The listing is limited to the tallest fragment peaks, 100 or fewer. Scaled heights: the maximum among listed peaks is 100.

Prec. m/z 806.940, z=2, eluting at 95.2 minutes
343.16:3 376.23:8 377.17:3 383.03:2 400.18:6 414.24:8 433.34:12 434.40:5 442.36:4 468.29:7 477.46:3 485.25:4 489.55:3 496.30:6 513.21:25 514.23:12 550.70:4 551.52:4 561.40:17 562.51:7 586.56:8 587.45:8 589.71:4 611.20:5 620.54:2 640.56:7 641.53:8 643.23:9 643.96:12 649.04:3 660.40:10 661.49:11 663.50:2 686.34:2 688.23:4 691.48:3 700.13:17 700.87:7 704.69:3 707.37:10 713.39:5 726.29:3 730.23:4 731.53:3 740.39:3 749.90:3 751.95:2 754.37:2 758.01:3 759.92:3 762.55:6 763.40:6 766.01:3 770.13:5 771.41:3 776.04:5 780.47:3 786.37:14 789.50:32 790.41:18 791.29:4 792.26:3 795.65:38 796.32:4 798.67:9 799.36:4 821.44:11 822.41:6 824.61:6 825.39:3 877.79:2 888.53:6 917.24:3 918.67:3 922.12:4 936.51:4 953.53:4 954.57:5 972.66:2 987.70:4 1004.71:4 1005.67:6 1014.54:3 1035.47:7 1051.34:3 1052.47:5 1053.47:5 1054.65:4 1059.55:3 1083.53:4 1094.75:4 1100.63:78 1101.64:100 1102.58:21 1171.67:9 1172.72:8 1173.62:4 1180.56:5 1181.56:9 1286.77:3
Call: VDINAPDVEVQGK(tmt), probability 0.99
Chemical formula: C67[13C]4H118N17[15N]O24
Monoisotopic mass: 1611.8671 Da
Matched intensity: 39%
Cleavages seen: 9 of 12
Taxon: Homo sapiens
Precursor neutral mass: 1611.865 Da
Fragment annotation: {"y1": 376.23, "y1 M+1": 377.17, "a4": 414.24, "y2": 433.34, "y2 M+1": 434.40, "b4": 442.36, "a5": 485.25, "b5-NH3": 496.30, "b5": 513.21, "y3": 561.40, "y3 M+1": 562.51, "y9++": 586.56, "y4": 660.40, "y11++": 700.13, "b7-H2O": 707.37, "y5": 789.50, "y5 M+1": 790.41, "y6": 888.53, "b9-NH3": 936.51, "b9": 953.53, "b10-NH3": 1035.47, "b10": 1052.47, "y8": 1100.63, "y9": 1171.67, "y9 M+1": 1172.72, "b11": 1180.56}

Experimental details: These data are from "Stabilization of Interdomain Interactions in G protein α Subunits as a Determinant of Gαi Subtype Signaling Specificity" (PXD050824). The specimen is from Homo sapiens. Protein digestion was performed with trypsin. Instrument = Orbitrap Fusion; fragmentation = CID. MS2 resolution: low (0.5 m/z tolerance).